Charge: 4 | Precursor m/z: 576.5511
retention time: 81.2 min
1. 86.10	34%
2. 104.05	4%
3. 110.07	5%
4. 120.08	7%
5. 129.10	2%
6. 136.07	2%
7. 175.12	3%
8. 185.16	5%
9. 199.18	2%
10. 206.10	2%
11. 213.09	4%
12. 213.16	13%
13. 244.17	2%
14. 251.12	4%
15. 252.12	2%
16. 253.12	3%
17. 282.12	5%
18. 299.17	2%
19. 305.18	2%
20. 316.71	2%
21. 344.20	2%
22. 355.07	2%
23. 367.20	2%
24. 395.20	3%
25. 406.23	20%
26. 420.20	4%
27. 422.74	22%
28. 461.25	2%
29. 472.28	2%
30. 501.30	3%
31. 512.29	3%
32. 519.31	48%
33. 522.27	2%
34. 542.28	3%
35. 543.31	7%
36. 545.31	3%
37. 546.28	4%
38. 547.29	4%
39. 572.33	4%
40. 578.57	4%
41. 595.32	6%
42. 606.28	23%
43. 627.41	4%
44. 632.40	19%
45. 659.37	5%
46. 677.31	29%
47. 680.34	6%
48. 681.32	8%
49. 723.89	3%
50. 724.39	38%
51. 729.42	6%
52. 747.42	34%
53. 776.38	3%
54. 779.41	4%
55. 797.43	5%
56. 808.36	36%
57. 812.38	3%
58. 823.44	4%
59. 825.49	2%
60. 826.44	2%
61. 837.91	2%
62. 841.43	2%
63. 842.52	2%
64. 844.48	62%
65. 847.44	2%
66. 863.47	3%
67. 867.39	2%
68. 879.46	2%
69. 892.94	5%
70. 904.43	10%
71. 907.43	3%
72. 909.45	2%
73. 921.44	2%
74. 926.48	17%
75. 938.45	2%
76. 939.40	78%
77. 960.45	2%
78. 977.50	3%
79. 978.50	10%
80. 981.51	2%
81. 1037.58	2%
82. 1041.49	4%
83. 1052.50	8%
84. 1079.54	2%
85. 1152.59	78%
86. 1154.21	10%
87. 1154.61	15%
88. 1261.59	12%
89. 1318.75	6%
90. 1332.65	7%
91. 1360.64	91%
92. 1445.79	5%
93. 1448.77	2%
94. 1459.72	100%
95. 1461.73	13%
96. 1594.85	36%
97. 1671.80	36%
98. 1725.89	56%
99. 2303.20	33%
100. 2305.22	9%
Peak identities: y(3) = 305.18 | y(4) = 406.23 | y(5) = 519.31 | y(6) = 632.40 | y(7) = 747.42 | y(8) = 844.48 | y(8)^2 = 422.74 | y(9)^2 = 472.28 | b(3) = 282.12 | b(4) = 395.20 | b(5) = 542.28 | b(7) = 776.38 | b(8) = 904.43 | b(9) = 1041.49 | b(11) = 1261.59 | b(12) = 1360.64 | b(13) = 1459.72 | b(15) = 1671.80 | b(16)^2 = 892.94 | y(1)-H2O = 129.10 | y(5)-H2O = 501.30 | y(7)-H2O = 729.42 | a(12) = 1332.65 | imm(L/I) = 86.10 | imm(H) = 110.07 | imm(F) = 120.08 | imm(Y) = 136.07
Putative peptide: SGHLFAYQHYGVVPDILTSAK
Confidence: very strong
PTMs: none
Elemental formula: C107H159N27O30
Calculated mass: 2302.1746 Da
Precursor error: +0.3 ppm
Share of listed intensity explained: 45%
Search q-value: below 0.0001
Neutral mass: 2302.175 Da
Order not shown by the fragments: S1-H3, A6-Y7, Y10-G11, S19-K21

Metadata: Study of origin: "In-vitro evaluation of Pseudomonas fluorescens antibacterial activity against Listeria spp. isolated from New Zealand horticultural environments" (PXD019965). Organism(s): Pseudomonas fluorescens. Recorded for this sample: material: cells; medium: BHI broth; time: 24 h growth; extract: whole-cell lysate, tryptic digest. Enzyme: trypsin. The instrument was TripleTOF 6600.